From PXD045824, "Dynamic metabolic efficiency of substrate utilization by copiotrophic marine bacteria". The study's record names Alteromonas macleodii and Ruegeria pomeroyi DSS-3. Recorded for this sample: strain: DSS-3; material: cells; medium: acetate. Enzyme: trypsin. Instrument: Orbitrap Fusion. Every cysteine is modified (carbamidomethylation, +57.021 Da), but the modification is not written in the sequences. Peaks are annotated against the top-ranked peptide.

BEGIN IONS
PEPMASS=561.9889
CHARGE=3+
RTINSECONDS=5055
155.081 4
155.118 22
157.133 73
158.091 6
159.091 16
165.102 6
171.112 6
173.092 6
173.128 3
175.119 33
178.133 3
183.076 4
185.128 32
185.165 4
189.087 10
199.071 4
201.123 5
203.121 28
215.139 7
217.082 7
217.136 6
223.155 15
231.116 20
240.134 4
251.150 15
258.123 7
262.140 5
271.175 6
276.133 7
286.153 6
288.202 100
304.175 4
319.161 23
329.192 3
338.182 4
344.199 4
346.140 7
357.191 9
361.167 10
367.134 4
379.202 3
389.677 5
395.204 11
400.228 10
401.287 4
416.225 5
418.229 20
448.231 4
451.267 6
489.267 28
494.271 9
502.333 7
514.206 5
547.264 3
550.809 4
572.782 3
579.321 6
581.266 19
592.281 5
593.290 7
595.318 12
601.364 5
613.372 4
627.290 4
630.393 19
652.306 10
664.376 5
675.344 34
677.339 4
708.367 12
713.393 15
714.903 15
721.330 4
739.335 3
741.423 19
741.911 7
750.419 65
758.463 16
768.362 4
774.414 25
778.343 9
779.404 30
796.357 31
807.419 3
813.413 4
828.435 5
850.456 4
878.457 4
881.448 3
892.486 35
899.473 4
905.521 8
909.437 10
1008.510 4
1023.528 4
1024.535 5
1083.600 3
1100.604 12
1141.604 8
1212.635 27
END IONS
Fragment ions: 157.133 is a2 | 158.091 is y1-NH3 | 175.119 is y1 | 185.128 is b2 | 271.175 is y2-NH3 | 288.202 is y2 | 329.192 is int(TAR) | 400.228 is int(ATAR) | 550.809 is y10++ | 601.364 is y5 | 664.376 is y12++ | 714.903 is y13++ | 741.423 is y14-H2O++ | 741.911 is y14-NH3++ | 750.419 is y14++ | 1083.600 is b11 | 1100.604 is y10
Call: AIATARPPAYAVVDLR
Reliability: firm
Modifications: none
Monoisotopic mass: 1682.9468 Da
Mass error: -1.1 ppm
Intensity explained: 33%
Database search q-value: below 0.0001
Precursor neutral mass: 1682.945 Da
Residues whose order the peaks leave open: A1-I2, A5-R6, P7-A11, V12-D14